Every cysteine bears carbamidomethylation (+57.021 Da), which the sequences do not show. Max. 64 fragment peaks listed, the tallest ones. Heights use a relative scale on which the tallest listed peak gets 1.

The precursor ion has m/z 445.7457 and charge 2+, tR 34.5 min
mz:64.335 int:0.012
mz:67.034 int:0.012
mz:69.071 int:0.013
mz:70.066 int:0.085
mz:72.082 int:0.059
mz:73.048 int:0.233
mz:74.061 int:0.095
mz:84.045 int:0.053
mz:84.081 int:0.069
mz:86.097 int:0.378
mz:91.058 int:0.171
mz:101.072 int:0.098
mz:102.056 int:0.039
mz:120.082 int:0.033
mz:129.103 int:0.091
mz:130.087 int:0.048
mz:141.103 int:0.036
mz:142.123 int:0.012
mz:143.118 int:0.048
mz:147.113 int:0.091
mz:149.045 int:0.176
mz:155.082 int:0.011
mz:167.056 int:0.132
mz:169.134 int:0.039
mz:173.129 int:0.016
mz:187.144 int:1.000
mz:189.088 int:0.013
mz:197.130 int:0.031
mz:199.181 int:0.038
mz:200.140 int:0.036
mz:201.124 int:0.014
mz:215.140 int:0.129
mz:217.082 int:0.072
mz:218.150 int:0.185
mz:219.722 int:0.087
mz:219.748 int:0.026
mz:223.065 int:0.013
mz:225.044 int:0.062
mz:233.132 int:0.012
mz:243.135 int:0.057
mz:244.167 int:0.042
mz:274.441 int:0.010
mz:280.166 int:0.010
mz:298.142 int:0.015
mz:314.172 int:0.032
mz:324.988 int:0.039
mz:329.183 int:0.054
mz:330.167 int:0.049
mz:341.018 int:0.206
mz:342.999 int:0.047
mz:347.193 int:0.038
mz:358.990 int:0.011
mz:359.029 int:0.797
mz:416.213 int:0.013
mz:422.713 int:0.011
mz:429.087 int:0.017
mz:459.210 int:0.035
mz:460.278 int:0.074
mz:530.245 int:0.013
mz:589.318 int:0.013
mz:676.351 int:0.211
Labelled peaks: 187.144 (a(2)), 86.097 (L/I immonium), 676.351 (y(6)), 218.150 (y(2)), 215.140 (b(2)), 74.061 (a(1)), 147.113 (y(1)), 129.103 (y(1)-H2O), 460.278 (y(4)), 217.082 (SE internal), 84.081 (K-NH3 immonium), 243.135 (EL internal), 329.183 (y(3)-H2O), 84.045 (E-H2O immonium), 330.167 (y(3)-NH3), 130.087 (y(1)-NH3), 102.056 (E immonium), 347.193 (y(3)), 200.140 (y(2)-H2O), 459.210 (SELE internal), 314.172 (LEA internal), 197.130 (b(2)-H2O), 201.124 (y(2)-NH3), 189.088 (SE-CO internal), 589.318 (y(5))
Peptide call: TLSELEAK (0.99)
Precursor mass error: +1.3 ppm
Intensity explained: 52%
Backbone bonds with an ion: 6 of 7
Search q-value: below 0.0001

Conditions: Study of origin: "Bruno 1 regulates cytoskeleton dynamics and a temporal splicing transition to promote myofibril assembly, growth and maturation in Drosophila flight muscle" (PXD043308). Derived from Drosophila melanogaster. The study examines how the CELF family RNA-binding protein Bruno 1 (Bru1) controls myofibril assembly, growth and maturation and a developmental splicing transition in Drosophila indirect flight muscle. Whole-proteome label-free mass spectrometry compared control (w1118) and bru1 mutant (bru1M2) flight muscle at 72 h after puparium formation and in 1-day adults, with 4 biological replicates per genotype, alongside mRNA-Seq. For digestion, trypsin was used. The spectra come from Q Exactive HF, and fragmentation was by HCD.